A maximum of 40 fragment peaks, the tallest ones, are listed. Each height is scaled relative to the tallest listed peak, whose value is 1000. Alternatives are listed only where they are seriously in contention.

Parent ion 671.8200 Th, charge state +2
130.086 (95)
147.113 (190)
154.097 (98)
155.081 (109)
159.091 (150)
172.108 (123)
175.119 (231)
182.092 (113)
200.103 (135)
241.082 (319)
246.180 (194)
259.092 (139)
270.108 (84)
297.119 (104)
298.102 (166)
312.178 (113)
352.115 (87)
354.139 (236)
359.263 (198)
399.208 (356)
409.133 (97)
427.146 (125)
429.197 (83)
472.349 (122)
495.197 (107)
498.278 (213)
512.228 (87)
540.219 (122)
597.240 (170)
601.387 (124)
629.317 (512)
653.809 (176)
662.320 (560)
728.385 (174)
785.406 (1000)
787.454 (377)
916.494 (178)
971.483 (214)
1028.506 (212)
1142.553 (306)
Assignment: QAN(deam)GWGVMVSHR, probability 85%; Q(deam)ANGWGVMVSHR, probability 10%; QANGWGVMVSHR via the M+1 peak, probability 5%
Modifications: deamidation on N3; Theoretical neutral mass: 1341.6248 Da; Precursor mass error: +0.5 ppm; Matched intensity: 53%; Bond coverage: 10 of 11; From protein: Alpha-enolase (ENO1, P06733); Residues: 361-372; Taxon: Homo sapiens; Neutral mass: 1341.625 Da
Labelled peaks (best match):
- 159.091: immonium W
- 172.108: a_2
- 175.119: y_1
- 182.092: b_2-H2O
- 200.103: b_2
- 297.119: b_3-H2O
- 298.102: b_3-NH3
- 312.178: y_2
- 354.139: b_4-H2O
- 399.208: y_3
- 498.278: y_4
- 540.219: b_5-H2O
- 597.240: b_6-H2O
- 629.317: y_5
- 728.385: y_6
- 785.406: y_7
- 971.483: y_8
- 1028.506: y_9

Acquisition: The analysed material came from Homo sapiens. Tandem mass spectra were obtained by HCD.